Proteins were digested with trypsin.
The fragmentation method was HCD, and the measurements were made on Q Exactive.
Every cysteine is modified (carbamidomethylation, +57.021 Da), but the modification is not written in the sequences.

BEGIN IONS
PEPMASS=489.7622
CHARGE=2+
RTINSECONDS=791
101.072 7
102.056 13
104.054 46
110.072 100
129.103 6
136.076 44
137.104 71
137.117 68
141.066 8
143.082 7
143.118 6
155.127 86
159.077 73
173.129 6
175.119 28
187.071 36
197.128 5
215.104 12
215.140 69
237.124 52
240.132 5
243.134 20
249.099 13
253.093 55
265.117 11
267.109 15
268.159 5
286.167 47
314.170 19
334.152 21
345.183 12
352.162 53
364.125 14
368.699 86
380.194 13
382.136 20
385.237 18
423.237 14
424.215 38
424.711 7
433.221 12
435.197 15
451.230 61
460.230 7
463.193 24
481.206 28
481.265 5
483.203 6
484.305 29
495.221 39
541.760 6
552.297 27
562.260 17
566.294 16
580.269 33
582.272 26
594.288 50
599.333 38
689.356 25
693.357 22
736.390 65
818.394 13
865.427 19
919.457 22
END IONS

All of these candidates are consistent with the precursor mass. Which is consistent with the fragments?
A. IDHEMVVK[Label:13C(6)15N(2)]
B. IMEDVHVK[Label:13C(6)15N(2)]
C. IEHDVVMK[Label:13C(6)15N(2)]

Pick C, IEHDVVMK[Label:13C(6)15N(2)].

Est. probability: 0.99
Fragment ions: 155.127 is y(1), 286.167 is y(2), 385.237 is y(3), 484.305 is y(4), 599.333 is y(5), 736.390 is y(6), 368.699 is y(6)^2+, 865.427 is y(7), 433.221 is y(7)^2+, 243.134 is b(2), 380.194 is b(3), 495.221 is b(4), 594.288 is b(5), 693.357 is b(6), 137.117 is y(1)-H2O, 268.159 is y(2)-H2O, 424.215 is y(7)-H2O^2+, 424.711 is y(7)-NH3^2+, 215.140 is a(2), 566.294 is a(5), 215.104 is internal DV, 249.099 is internal EH-H2O, 253.093 is internal HD, 267.109 is internal EH, 314.170 is internal DVV, 352.162 is internal HDV, 364.125 is internal EHD-H2O, 382.136 is internal EHD, 451.230 is internal HDVV, 481.206 is internal EHDV, 102.056 is E immonium, 104.054 is M immonium, 110.072 is H immonium